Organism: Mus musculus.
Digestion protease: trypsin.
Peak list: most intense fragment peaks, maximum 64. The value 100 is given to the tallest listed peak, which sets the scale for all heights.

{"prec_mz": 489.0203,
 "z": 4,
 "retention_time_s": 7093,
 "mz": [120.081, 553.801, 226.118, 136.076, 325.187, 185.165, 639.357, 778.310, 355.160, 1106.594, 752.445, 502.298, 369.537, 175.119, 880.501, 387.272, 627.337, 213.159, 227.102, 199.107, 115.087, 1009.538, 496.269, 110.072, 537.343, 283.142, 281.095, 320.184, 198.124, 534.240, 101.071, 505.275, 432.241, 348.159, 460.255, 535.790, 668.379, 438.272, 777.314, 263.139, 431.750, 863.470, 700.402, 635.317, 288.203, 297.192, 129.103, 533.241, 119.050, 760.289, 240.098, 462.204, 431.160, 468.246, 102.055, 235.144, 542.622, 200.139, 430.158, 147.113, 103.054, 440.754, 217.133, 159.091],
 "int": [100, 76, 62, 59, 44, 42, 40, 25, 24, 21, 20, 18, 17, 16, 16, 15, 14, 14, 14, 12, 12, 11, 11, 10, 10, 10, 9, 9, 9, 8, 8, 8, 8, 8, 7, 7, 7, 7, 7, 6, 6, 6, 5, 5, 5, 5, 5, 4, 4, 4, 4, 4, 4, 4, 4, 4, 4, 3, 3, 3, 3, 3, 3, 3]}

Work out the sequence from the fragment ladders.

The precursor sits at m/z 489.0203 with charge 4+, so the neutral mass is 1952.052 Da.

With water plus a proton (19.018) as the starting point, the y ladder from the C-terminus reads:
y1 175.119: +156.101 = R
y2 288.203: +113.084 = L/I
y3 387.272: +99.069 = V
y4 502.298: +115.026 = D
y5 639.357: +137.059 = H
y6 752.445: +113.088 = L/I
y7 880.501: +128.056 = Q
y8 1009.538: +129.037 = E
y9 1106.594: +97.056 = P
Gap between the last y ion and the whole peptide (MH+): 846.47 = a gap, left open

b series | from N-terminus | start H+ (1.007):
b2 213.159: +212.152 = a gap (could be L/I + V, in either order)
b4 438.272: +225.113 = a gap (could be P + Q, in either order)
b5 537.343: +99.071 = V
b6 700.402: +163.059 = Y

Joining the ladders at b 700.402 and y 1106.594: 147.07 = F

Sequence with mass gaps: (212.152 Da)(225.113 Da)VYFPEQLHDVLR. Read L as L or I.

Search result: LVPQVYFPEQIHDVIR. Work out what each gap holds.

LV accounts for the 212.152 gap (calc. 212.152).
PQ accounts for the 225.113 gap (calc. 225.111).
The peptide's calculated mass is 1952.052 Da.

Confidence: 0.99
Interpreted peaks: 101.07 imm(Q); 102.06 imm(E); 110.07 imm(H); 120.08 imm(F); 136.08 imm(Y); 175.12 y1; 185.17 a2; 198.12 int PQ-CO; 199.11 int PE-CO; 213.16 b2; 226.12 int PQ; 227.10 int PE; 235.14 int VY-CO; 263.14 int VY; 288.20 y2; 320.18 y5²⁺; 325.19 int VPQ; 355.16 int PEQ; 369.54 y9³⁺; 387.27 y3; 431.75 y7-H2O²⁺; 432.24 y7-NH3²⁺; 438.27 b4; 440.75 y7²⁺; 468.25 int PEQI; 496.27 y8-H2O²⁺; 502.30 y4; 505.28 y8²⁺; 537.34 b5; 553.80 y9²⁺; 627.34 y10²⁺; 635.32 int PQVYF; 639.36 y5; 700.40 b6; 752.45 y6; 863.47 y7-NH3; 880.50 y7; 1009.54 y8; 1106.59 y9